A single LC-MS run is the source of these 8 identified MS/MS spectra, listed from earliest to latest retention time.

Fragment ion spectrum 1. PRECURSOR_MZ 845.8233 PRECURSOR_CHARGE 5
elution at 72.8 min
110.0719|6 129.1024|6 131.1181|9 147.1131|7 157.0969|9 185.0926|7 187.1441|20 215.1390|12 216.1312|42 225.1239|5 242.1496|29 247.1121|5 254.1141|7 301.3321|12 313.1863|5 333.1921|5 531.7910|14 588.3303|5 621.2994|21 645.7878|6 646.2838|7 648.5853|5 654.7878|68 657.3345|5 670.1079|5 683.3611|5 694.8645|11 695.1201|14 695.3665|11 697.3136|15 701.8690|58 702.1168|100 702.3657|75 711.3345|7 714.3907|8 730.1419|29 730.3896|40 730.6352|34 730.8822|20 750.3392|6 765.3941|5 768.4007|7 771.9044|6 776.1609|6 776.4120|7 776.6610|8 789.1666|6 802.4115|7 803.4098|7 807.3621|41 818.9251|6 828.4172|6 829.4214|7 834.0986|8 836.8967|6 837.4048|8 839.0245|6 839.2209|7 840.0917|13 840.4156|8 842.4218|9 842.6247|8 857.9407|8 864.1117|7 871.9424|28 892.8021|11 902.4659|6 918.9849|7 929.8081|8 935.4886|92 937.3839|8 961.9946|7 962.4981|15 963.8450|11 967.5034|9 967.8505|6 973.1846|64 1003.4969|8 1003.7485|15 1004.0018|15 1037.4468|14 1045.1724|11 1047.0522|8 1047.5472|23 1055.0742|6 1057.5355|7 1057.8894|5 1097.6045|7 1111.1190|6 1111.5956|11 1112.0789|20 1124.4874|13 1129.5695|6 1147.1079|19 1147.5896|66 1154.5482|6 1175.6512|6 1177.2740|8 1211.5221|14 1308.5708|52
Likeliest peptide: TLTDHEPSGIVRVEAHPENNRPIIQIPSSTEGEGSGSWK (90%)
Modified residues: none
Elemental formula: C181H286N54O63
Theoretical neutral mass: 4224.0836 Da
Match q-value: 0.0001
Protein match: Phospholipid phosphatase-related protein type 4 (Plppr4, Q7TME0)
Stretches of unproven order: T1-L2, T3-E6, P7-A15, P17-I24, T30-E31, G34-S37
Peak assignments: 110.0719 -> imm(H) | 129.1024 -> y1-18 | 147.1131 -> y1 | 187.1441 -> a2 | 215.1390 -> b2 | 333.1921 -> y2 | 621.2994 -> y6 | 645.7878 -> y13-18(2+) | 646.2838 -> y13-17(2+) | 654.7878 -> y13(2+) | 694.8645 -> b13-17(2+) | 695.3665 -> b13-17(2+) M+1 | 697.3136 -> b6 | 711.3345 -> y14(2+) | 750.3392 -> y7 | 803.4098 -> b15(2+) | 807.3621 -> y8 | 828.4172 -> y23(3+) | 842.4218 -> precursor-17(5+) | 842.6247 -> precursor-17(5+) M+1 | 871.9424 -> b16(2+) | 892.8021 -> b24(3+) | 935.4886 -> b25(3+) | 973.1846 -> b26(3+) | 1037.4468 -> y10 | 1124.4874 -> y11 | 1211.5221 -> y12 | 1308.5708 -> y13

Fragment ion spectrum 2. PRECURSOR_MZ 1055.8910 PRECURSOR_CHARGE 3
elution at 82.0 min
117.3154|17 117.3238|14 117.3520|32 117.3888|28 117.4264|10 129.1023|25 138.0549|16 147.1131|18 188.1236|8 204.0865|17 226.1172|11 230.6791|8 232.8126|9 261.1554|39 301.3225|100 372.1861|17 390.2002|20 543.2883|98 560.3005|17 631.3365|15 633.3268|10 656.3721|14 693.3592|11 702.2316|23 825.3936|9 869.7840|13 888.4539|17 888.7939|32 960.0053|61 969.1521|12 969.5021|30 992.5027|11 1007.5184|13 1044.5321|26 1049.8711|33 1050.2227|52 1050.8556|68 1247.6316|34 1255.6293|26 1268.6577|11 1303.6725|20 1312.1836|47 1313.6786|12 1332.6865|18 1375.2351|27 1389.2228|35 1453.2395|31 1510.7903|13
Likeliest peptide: SRIADLPPANPDHIGGYRLATATFAGIENK (90%)
Modified residues: none
Elemental formula: C140H221N41O43
Theoretical neutral mass: 3164.6367 Da
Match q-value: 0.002
Protein match: Electrogenic aspartate/glutamate antiporter SLC25A12, mitochondrial (Slc25a12, Q8BH59)
Stretches of unproven order: S1-D5, P7-D12, H13-F24, G26-I27
Peak assignments: 129.1023 -> y1-18 | 147.1131 -> y1 | 261.1554 -> y2 | 372.1861 -> y3-18 | 390.2002 -> y3 | 543.2883 -> b5 | 560.3005 -> y5 | 631.3365 -> y6 | 656.3721 -> b6 | 960.0053 -> y18(2+) | 1049.8711 -> precursor-18(3+) | 1050.2227 -> precursor-17(3+) | 1247.6316 -> b12 | 1255.6293 -> y24(2+) | 1303.6725 -> b25(2+) | 1312.1836 -> y25(2+) | 1453.2395 -> b28(2+)

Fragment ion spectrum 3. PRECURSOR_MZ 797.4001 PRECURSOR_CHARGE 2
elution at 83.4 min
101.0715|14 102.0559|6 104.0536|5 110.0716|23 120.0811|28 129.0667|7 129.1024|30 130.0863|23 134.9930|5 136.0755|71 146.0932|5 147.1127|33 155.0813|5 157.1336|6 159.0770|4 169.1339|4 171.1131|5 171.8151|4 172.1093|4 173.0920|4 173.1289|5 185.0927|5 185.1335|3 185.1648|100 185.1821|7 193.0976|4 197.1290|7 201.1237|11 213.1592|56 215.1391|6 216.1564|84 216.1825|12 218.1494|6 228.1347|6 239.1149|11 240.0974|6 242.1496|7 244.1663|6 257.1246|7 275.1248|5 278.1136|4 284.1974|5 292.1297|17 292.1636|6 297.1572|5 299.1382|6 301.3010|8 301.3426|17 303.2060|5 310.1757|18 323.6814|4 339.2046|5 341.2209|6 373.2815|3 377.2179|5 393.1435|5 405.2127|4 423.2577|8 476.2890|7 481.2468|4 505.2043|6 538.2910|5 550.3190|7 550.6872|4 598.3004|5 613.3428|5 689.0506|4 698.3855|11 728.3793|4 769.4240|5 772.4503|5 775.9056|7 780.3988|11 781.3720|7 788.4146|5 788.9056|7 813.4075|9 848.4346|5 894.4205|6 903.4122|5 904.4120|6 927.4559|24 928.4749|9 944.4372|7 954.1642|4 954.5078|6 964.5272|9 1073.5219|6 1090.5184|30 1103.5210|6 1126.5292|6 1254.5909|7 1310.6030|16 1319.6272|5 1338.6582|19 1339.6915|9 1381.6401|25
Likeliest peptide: LVAGYYNDFQIYK (99%)
Modified residues: none
Elemental formula: C77H108N16O21
Theoretical neutral mass: 1592.7875 Da
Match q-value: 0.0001
Protein match: Methionine--tRNA ligase, mitochondrial (Mars2, Q499X9)
Stretches of unproven order: L1-V2, F9-Q10
Peak assignments: 101.0715 -> imm(Q) | 120.0811 -> imm(F) | 129.0667 -> internal AG | 129.1024 -> y1-18 | 130.0863 -> y1-17 | 136.0755 -> imm(Y) | 147.1127 -> y1 | 171.1131 -> internal VA | 185.1648 -> a2 | 213.1592 -> b2 | 228.1347 -> internal VAG | 242.1496 -> internal QI | 278.1136 -> internal YN | 284.1974 -> b3 | 292.1297 -> internal AGY | 292.1636 -> y2-18 | 310.1757 -> y2 | 341.2209 -> b4 | 405.2127 -> internal QIY | 423.2577 -> y3 | 505.2043 -> internal NDFQ | 698.3855 -> y5 | 813.4075 -> y6 | 927.4559 -> y7 | 1090.5184 -> y8 | 1310.6030 -> y10 | 1381.6401 -> y11

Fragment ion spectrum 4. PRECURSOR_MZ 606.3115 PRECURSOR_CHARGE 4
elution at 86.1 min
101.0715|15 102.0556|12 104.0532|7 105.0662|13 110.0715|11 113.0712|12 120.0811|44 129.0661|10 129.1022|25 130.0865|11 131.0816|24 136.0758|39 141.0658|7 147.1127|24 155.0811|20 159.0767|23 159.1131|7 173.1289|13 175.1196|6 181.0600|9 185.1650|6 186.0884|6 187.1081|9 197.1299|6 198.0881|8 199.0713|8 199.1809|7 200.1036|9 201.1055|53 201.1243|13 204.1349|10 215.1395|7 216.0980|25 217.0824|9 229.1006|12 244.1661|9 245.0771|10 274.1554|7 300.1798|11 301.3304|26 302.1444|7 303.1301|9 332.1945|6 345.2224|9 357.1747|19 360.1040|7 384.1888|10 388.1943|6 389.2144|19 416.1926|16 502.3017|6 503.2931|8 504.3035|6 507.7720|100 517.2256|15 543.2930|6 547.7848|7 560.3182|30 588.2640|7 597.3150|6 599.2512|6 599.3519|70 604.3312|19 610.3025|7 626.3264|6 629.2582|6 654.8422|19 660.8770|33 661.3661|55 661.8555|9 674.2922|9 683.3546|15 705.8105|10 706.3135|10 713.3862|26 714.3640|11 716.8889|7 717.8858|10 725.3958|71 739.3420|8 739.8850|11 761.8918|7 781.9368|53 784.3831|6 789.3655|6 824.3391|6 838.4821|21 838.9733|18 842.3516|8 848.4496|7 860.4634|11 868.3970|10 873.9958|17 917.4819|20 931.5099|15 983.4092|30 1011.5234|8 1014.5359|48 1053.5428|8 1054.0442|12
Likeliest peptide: GTGTDEDALIEILTTRSSRQMK (99%)
Modified residues: none
Elemental formula: C99H172N30O38S
Theoretical neutral mass: 2421.2170 Da
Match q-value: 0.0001
Protein match: Annexin A3 (Anxa3, O35639)
Stretches of unproven order: G1-T2, D5-E6, T14-M21
Peak assignments: 101.0715 -> imm(Q) | 102.0556 -> imm(E) | 104.0532 -> imm(M) | 129.1022 -> y1-18 | 130.0865 -> y1-17 | 131.0816 -> a2 | 141.0658 -> b2-18 | 147.1127 -> y1 | 159.0767 -> b2 | 198.0881 -> b3-18 | 216.0980 -> b3 | 360.1040 -> internal DED | 547.7848 -> y9(2+) | 604.3312 -> y10(2+) | 660.8770 -> y11(2+) | 716.8889 -> y12-17(2+) | 725.3958 -> y12(2+) | 781.9368 -> y13(2+) | 838.4821 -> y14(2+) | 842.3516 -> b9-18 | 873.9958 -> y15(2+) | 931.5099 -> y16(2+) | 1053.5428 -> y18(2+) | 1054.0442 -> y18(2+) M+1

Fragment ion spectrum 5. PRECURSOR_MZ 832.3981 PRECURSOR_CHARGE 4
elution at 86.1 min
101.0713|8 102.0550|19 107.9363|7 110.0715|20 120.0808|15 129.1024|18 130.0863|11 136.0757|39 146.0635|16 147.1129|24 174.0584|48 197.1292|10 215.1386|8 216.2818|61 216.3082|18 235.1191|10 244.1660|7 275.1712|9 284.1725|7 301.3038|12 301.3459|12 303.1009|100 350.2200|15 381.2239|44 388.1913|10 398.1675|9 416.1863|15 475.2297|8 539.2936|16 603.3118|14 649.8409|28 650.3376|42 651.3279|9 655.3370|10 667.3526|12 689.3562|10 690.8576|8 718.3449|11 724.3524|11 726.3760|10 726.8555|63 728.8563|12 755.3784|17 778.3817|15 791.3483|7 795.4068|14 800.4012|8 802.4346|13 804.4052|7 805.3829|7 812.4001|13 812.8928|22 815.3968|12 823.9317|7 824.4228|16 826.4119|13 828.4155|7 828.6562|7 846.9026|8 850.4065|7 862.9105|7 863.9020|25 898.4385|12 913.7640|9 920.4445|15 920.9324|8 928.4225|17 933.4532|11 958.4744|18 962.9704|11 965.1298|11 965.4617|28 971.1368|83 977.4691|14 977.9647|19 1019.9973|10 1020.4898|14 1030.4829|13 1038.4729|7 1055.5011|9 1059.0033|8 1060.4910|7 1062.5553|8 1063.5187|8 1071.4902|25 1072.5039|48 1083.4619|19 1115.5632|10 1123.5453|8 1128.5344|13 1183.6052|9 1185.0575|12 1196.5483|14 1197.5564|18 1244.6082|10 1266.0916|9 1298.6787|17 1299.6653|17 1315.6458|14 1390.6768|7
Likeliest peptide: (+42.01)-MEIPPTHYAASRAASVAENCINYQQGTPHK (99%)
Modified residues: acetylation on the N-terminus
Elemental formula: C143H220N42O46S2
Theoretical neutral mass: 3325.5608 Da
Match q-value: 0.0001
Protein match: Latexin (Lxn, P70202)
Stretches of unproven order: P4-A17, G26-T27
Peak assignments: 101.0713 -> imm(Q) | 102.0550 -> imm(E) | 110.0715 -> imm(H) | 129.1024 -> y1-18 | 130.0863 -> y1-17 | 136.0757 -> imm(Y) | 146.0635 -> a1 | 147.1129 -> y1 | 174.0584 -> b1 | 235.1191 -> internal PH | 284.1725 -> y2 | 303.1009 -> b2 | 381.2239 -> y3 | 388.1913 -> a3 | 416.1863 -> b3 | 539.2936 -> y5 | 667.3526 -> y6 | 778.3817 -> y7-17 | 795.4068 -> y7 | 898.4385 -> b17(2+) | 958.4744 -> y8 | 962.9704 -> b18(2+) | 971.1368 -> y27(3+) | 1019.9973 -> b19(2+) | 1020.4898 -> b19(2+) M+1 | 1055.5011 -> y9-17 | 1071.4902 -> b20(2+) | 1072.5039 -> y9 | 1185.0575 -> b22(2+)

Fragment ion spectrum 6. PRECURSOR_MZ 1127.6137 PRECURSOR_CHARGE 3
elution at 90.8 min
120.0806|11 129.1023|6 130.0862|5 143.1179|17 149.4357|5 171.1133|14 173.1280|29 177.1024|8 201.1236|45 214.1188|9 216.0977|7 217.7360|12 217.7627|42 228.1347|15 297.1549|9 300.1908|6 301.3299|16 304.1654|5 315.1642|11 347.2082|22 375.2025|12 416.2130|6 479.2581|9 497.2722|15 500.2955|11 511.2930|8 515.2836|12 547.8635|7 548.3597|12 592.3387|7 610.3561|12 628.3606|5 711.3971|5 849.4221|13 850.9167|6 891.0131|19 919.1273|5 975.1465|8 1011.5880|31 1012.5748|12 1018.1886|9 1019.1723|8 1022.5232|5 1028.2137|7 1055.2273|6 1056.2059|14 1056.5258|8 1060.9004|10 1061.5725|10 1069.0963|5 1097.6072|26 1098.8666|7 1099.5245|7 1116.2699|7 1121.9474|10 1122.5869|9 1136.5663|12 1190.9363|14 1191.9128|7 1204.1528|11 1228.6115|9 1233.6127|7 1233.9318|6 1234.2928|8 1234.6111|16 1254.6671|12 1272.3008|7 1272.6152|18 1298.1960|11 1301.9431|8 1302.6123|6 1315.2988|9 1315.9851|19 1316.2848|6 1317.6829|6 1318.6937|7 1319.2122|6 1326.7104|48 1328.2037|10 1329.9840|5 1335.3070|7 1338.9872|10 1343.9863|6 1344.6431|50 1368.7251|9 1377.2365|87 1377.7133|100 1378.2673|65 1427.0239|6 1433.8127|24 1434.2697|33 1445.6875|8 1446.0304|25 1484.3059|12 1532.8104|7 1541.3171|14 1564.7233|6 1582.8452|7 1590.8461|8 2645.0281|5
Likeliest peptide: TVVNTITGSTNVGDQLPTGQLSVVPWRRTGVK (90%)
Modified residues: none
Elemental formula: C147H246N44O47
Theoretical neutral mass: 3379.8212 Da
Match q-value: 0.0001
Protein match: AP-3 complex subunit mu-2 (Ap3m2, Q8R2R9)
Stretches of unproven order: T1-V2, N11-V12, Q15-L16, P17-V24, P25-K32
Peak assignments: 129.1023 -> y1-18 | 130.0862 -> y1-17 | 173.1280 -> a2 | 201.1236 -> b2 | 297.1549 -> internal VNT-18 | 300.1908 -> b3 | 315.1642 -> internal VNT | 497.2722 -> b5-18 | 500.2955 -> y8(2+) | 515.2836 -> b5 | 610.3561 -> b6-18 | 628.3606 -> b6 | 711.3971 -> b7-18 | 891.0131 -> y16(2+) | 1011.5880 -> y18(2+) | 1060.9004 -> y30(3+) | 1069.0963 -> y19(2+) | 1097.6072 -> y20(2+) | 1121.9474 -> precursor-17(3+) | 1204.1528 -> y22(2+) | 1254.6671 -> y23(2+) | 1298.1960 -> y24(2+) | 1326.7104 -> y25(2+) | 1368.7251 -> y26-17(2+) | 1377.2365 -> y26(2+) | 1484.3059 -> y28(2+) | 1532.8104 -> y29-17(2+) | 1541.3171 -> y29(2+) | 1590.8461 -> y30(2+)

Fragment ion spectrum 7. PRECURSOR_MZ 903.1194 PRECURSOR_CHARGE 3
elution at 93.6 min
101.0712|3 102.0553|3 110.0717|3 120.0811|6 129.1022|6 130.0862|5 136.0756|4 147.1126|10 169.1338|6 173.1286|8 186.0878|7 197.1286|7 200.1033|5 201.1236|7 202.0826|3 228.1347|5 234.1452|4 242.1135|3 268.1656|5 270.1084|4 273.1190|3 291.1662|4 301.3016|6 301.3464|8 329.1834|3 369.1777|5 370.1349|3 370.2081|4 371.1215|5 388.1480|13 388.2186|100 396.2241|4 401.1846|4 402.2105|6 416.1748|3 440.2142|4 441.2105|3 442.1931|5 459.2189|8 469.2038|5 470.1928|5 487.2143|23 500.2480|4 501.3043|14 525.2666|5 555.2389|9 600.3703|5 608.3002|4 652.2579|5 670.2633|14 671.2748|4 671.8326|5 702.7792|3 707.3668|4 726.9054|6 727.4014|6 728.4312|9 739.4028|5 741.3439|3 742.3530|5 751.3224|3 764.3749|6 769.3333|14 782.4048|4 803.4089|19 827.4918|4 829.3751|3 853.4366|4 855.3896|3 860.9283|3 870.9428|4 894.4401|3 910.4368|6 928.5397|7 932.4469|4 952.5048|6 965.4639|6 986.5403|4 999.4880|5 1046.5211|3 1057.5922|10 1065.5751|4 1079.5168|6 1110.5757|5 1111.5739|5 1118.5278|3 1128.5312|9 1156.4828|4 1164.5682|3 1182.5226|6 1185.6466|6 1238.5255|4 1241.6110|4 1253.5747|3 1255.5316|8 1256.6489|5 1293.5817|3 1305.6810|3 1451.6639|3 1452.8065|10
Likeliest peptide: ANSDVPGDVADDVPVAQETVQVIPGSK (99%)
Modified residues: none
Elemental formula: C115H187N31O44
Theoretical neutral mass: 2706.3348 Da
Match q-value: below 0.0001
Protein match: Oxysterol-binding protein-related protein 2 (Osbpl2, Q8BX94)
Stretches of unproven order: A1-N2, P6-V9, A10-D12, P14-V15
Peak assignments: 101.0712 -> imm(Q) | 102.0553 -> imm(E) | 129.1022 -> y1-18 | 130.0862 -> y1-17 | 147.1126 -> y1 | 169.1338 -> internal VP-28 | 173.1286 -> internal TV-28 | 186.0878 -> b2 | 197.1286 -> internal VP | 200.1033 -> internal AQ | 201.1236 -> internal TV | 202.0826 -> internal NS | 228.1347 -> internal VQ | 234.1452 -> y2 | 242.1135 -> internal PGS | 268.1656 -> internal PVA | 270.1084 -> internal PGD | 273.1190 -> b3 | 291.1662 -> y3 | 329.1834 -> internal TVQ | 369.1777 -> internal DVPG | 370.1349 -> b4-18 | 370.2081 -> y4-18 | 371.1215 -> b4-17 | 388.1480 -> b4 | 388.2186 -> y4 | 396.2241 -> internal PVAQ | 416.1748 -> internal NSDV | 440.2142 -> internal PGDVA | 459.2189 -> a5 | 469.2038 -> b5-18 | 470.1928 -> b5-17 | 487.2143 -> b5 | 501.3043 -> y5 | 525.2666 -> internal PVAQE | 555.2389 -> internal PGDVAD | 600.3703 -> y6 | 726.9054 -> y14(2+) | 727.4014 -> y14(2+) M+1 | 728.4312 -> y7 | 827.4918 -> y8 | 855.3896 -> b9 | 928.5397 -> y9 | 1057.5922 -> y10 | 1156.4828 -> b12 | 1185.6466 -> y11 | 1238.5255 -> b13-17 | 1255.5316 -> b13 | 1451.6639 -> b15 | 1452.8065 -> y14
Likely co-fragmented peptide: AYHEQLSVAEITNACFEPANQM(+15.99)VK, 3+, precursor 903.76. Ions: 742.3530 -> b6 | 803.4089 -> y7 | 932.4469 -> y8 | 999.4880 -> b9 | 1079.5168 -> y9 | 1128.5312 -> b10 | 1182.5226 -> y10 | 1241.6110 -> b11

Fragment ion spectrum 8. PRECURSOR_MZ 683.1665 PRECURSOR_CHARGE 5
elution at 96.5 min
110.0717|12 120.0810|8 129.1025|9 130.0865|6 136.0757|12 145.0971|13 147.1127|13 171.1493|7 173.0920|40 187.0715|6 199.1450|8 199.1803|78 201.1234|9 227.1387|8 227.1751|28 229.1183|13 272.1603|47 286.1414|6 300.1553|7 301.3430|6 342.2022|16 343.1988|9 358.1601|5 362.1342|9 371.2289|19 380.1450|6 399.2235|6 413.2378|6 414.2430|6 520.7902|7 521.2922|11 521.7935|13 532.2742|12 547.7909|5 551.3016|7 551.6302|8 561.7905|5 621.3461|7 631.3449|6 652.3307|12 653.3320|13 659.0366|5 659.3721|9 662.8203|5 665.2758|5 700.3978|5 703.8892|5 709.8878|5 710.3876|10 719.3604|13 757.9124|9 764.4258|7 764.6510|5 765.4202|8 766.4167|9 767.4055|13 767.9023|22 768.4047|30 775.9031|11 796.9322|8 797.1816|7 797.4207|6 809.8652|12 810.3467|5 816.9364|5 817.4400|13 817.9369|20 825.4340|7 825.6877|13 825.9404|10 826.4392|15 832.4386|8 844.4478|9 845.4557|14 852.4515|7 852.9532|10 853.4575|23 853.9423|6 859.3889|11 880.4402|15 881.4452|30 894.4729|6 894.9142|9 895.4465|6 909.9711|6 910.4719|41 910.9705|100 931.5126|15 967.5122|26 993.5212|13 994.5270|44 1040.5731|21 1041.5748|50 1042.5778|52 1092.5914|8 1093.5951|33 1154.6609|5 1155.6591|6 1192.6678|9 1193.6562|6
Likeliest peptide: LDELMGRGLHLSDIPIHDATRDVILVGEQAK (90%)
Modified residues: none
Elemental formula: C148H247N43O47S
Theoretical neutral mass: 3410.7980 Da
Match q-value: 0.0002
Protein match: Guanylate cyclase soluble subunit alpha-2 (Gucy1a2, F8VQK3)
Stretches of unproven order: L1-D2, L4-H10, L11-D13, P15-I16, A19-L25, G27-A30
Peak assignments: 110.0717 -> imm(H) | 129.1025 -> y1-18 | 130.0865 -> y1-17 | 147.1127 -> y1 | 201.1234 -> a2 | 229.1183 -> b2 | 358.1601 -> b3 | 532.2742 -> y5 | 551.3016 -> y15(3+) | 561.7905 -> b10(2+) | 621.3461 -> y17(3+) | 631.3449 -> y6 | 653.3320 -> b12-17(2+) | 659.0366 -> y18(3+) | 659.3721 -> y18(3+) M+1 | 700.3978 -> y13(2+) | 719.3604 -> b13(2+) | 757.9124 -> y14(2+) | 775.9031 -> b14(2+) | 817.4400 -> y15-18(2+) | 817.9369 -> y15-17(2+) | 826.4392 -> y15(2+) | 931.5126 -> y17(2+) | 967.5122 -> b9-18
Likely co-fragmented peptide: TAVVIDLGEAFTK, 2+, precursor 682.38. Ions: 173.0920 -> b2 | 272.1603 -> b3 | 371.2289 -> b4 | 652.3307 -> y6 | 880.4402 -> y8 | 993.5212 -> y9 | 1092.5914 -> y10

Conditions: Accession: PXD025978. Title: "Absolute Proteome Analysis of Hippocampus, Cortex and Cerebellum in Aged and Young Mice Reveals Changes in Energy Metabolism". Biological source: Mus musculus. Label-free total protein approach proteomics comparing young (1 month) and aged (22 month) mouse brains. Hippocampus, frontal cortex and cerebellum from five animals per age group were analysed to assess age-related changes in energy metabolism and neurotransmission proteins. Sample details: strain: C57BL/10J; extract: SDS lysate, MED FASP LysC and trypsin digest. Digest: trypsin. Which instrument and fragmentation? Q Exactive HF and HCD.